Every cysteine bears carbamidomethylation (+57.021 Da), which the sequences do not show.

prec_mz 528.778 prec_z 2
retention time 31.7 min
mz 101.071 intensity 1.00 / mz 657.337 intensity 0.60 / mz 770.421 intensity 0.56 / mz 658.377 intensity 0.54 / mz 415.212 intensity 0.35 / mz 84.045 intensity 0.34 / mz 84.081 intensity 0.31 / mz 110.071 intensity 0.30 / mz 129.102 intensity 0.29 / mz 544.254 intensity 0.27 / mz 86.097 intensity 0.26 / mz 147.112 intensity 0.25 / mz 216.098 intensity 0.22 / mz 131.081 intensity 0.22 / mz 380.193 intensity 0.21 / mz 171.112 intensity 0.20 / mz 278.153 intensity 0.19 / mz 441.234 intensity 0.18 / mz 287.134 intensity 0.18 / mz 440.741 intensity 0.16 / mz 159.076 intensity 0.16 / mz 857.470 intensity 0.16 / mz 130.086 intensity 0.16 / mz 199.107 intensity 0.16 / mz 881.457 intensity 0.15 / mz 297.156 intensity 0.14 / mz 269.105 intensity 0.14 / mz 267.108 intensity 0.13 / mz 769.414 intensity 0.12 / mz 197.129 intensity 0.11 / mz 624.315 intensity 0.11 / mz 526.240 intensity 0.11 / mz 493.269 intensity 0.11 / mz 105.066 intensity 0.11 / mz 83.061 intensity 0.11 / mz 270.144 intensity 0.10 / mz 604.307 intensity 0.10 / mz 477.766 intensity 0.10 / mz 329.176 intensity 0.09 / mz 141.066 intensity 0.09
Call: ASQILEHMK - 99%
Elemental formula: C45H77N13O14S; Calculated monoisotopic mass: 1055.5434 Da; Neutral mass: 1055.541 Da
Ions assigned: y1+ 147.112, y2+ 278.153, y3+ 415.212, y4+ 544.254, y5+ 657.337, y5++ 329.176, y6+ 770.421, b2+ 159.076, b3+ 287.134, y1-H2O+ 129.102, y1-NH3+ 130.086, y4-H2O+ 526.240, y7-NH3+ 881.457, y7-H2O++ 440.741, y7-NH3++ 441.234, b2-H2O+ 141.066, a2+ 131.081, internal SQ 216.098, internal EH 267.108, internal HM 269.105, internal LEH 380.193, imm. E-H2O 84.045, imm. K-NH3 84.081, imm. L/I 86.097, imm. Q 101.071, imm. H 110.071

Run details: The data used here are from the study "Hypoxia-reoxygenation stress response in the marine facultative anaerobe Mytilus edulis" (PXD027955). The sample comes from Mytilus edulis. Conditions of this sample: material: digestive gland mitochondria; extract: phosphoprotein enrichment; treatment: hypoxia-reoxygenation (10 min anoxia, 15 min reoxygenation). Protease: trypsin. Run on Q Exactive.